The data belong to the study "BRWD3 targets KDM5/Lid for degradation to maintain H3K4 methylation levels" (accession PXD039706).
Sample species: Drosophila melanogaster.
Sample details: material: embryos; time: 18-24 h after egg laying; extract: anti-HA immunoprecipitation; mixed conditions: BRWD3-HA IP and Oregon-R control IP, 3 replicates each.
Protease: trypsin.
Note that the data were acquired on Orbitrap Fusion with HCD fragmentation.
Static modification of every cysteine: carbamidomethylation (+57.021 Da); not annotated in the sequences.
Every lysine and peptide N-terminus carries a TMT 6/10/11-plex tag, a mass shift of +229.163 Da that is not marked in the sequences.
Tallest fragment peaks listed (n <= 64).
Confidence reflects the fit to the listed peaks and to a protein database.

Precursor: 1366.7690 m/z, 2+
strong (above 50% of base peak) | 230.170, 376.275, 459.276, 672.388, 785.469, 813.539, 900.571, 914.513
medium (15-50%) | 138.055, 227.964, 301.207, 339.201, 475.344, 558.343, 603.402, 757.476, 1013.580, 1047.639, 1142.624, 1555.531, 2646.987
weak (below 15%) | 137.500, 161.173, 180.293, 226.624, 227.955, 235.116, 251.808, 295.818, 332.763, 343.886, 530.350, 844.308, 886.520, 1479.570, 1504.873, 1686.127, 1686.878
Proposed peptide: AGTVNIEVESSQLQFSPLQVK
Certainty: 0.99
PTMs: only the fixed ones | Formula: C116[13C]8H204N28[15N]2O38 | Monoisotopic mass: 2731.5162 Da | Precursor error: +2.7 ppm | Cleavages seen: 14 of 20 | Precursor neutral mass: 2731.523 Da | Order not shown by the fragments: G2-T3, S10-Q14, P17-L18
Matched peaks: [(672.388, "b5"), (376.275, "y1"), (813.539, "y5"), (230.170, "cleaved tag"), (914.513, "b7"), (785.469, "b6"), (459.276, "b3"), (900.571, "y6"), (603.402, "y3"), (475.344, "y2"), (1047.639, "y7"), (1142.624, "b9"), (301.207, "b1"), (1013.580, "b8"), (558.343, "b4"), (757.476, "a6"), (339.201, "internal PLQ"), (530.350, "a4"), (886.520, "a7")]